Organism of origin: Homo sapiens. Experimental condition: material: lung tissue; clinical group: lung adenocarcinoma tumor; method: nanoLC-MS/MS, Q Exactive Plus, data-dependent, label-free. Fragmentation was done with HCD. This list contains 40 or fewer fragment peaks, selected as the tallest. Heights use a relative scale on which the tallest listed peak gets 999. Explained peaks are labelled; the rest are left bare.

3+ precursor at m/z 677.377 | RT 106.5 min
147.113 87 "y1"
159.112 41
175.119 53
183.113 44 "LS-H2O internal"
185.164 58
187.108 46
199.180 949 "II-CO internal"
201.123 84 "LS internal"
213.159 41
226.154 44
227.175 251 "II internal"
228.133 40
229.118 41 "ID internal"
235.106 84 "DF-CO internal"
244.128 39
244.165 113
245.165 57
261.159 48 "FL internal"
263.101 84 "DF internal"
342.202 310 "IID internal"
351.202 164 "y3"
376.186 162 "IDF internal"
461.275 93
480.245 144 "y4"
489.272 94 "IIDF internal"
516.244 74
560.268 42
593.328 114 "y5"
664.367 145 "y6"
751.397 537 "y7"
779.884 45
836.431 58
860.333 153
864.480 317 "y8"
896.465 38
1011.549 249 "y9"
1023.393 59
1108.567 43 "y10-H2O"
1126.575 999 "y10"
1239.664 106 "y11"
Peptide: (carb)-YSKKKIIDFLSALEGFK, probability 0.90
Mods: carbamylation on the N-terminus; Bond coverage: 10 of 16; From protein: DNA mismatch repair protein Msh6 (MSH6, P52701); Position in protein: 850-866; Species: Homo sapiens; Observed mass: 2029.109 Da